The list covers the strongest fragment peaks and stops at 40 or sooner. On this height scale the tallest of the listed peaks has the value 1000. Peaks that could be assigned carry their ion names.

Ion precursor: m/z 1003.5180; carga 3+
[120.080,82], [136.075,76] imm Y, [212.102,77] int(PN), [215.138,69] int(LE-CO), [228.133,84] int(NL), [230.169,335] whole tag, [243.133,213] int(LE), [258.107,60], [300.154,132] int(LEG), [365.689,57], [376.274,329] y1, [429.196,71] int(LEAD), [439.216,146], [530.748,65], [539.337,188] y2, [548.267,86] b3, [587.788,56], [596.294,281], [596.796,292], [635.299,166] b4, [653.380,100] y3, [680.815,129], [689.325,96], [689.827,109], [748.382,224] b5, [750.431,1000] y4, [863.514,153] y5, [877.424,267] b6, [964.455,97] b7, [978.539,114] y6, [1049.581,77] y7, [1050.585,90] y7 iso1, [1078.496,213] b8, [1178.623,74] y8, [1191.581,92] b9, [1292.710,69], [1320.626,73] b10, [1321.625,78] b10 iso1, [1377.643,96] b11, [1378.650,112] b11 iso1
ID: [TMT6plex]-SAC[Carbamidomethyl]SLESNLEGLAGVLEADLPNYK[TMT6plex] (confidence 0.99)
Modifications: a TMT 6/10/11-plex tag on the N-terminus, carbamidomethylation on C3 and a TMT 6/10/11-plex tag on K24 | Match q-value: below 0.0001 | Protein: Nuclear cap-binding protein subunit 1 (Ncbp1, Q3UYV9) | Position in protein: 42-65 | Protein's organism: Mus musculus | Neutral mass: 3007.532 Da | Stretches of unproven order: S1-C3, L12-L16

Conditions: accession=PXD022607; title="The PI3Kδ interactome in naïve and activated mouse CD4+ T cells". Derived from Mus musculus. Sample details: material: CD4+ T cell blasts; extract: streptavidin affinity purification; mixed: p110δ-AviTag vs control pull-down, unstimulated vs TCR-stimulated. The proteins had been digested by trypsin. How were the spectra acquired? On Q Exactive Plus, using HCD.